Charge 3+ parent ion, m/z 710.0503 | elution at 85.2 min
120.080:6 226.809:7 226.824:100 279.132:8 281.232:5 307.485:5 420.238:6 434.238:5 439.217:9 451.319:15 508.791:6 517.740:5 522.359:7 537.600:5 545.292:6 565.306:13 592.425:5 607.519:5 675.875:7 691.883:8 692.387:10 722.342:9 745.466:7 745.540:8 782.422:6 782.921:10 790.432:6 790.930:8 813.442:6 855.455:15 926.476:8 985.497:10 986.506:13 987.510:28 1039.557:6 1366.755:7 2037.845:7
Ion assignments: 120.080 imm. F, 420.238 b1, 434.238 y3-NH3, 439.217 b5++, 545.292 b7++, 565.306 y4, 782.422 b11++, 782.921 b11++ isotope, 790.432 y13++, 790.930 y13++ isotope, 926.476 y7, 1039.557 y8, 1366.755 y11
Sequence: [+304.2071]-DEGRDVLLFVDNIYR
Probability correct: 0.99
Modified residues: a TMTpro tag on the N-terminus; Intensity explained: 24%; Backbone bonds with an ion: 7 of 14; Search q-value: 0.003; Residues the ladder does not order: G3-R4, V6-L7, F9-D11, N12-R15

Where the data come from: Digestion enzyme: trypsin. Note that the instrument was Orbitrap Fusion Lumos.